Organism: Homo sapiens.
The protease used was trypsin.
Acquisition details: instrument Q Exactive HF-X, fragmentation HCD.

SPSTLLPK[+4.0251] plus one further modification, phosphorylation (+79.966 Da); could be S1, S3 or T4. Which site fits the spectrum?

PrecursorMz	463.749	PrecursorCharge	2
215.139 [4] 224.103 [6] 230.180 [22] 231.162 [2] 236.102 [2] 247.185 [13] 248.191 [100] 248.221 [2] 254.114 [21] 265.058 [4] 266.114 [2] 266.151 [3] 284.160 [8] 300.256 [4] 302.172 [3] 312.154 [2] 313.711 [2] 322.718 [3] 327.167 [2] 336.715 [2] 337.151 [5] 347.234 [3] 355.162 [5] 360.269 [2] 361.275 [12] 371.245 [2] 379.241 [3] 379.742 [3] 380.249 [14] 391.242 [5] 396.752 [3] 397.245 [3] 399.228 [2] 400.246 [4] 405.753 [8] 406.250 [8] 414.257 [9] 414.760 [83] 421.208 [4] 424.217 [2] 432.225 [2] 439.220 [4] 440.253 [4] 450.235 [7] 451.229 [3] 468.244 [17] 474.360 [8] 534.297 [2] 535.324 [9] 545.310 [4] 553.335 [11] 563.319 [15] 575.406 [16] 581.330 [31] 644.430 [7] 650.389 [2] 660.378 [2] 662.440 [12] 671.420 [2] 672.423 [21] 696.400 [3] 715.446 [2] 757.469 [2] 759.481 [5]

b(2) at 265.058, y(7)(2+) at 380.249 and y(6) at 662.440: consistent with S1, not with S3. When tested against y(7)(2+) at 380.249, y(5) at 575.406 and y(6) at 662.440, the placement at S1 holds and the placement at T4 does not. The location is S1: S[+79.9663]PSTLLPK[+4.0251].

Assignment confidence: 99%
Annotated peaks: 215.139 [internal-TL] | 230.180 [y(2)-18] | 231.162 [y(2)-17] | 248.191 [y(2)] | 254.114 [b(3)-98] | 265.058 [b(2)] | 284.160 [internal-STL-18] | 302.172 [internal-STL] | 322.718 [y(6)-18(2+)] | 355.162 [b(4)-98] | 361.275 [y(3)] | 371.245 [y(7)-18(2+)] | 380.249 [y(7)(2+)] | 414.760 [p-98(2+)] | 468.244 [b(5)-98] | 474.360 [y(4)] | 575.406 [y(5)] | 581.330 [b(6)-98] | 644.430 [y(6)-18] | 662.440 [y(6)]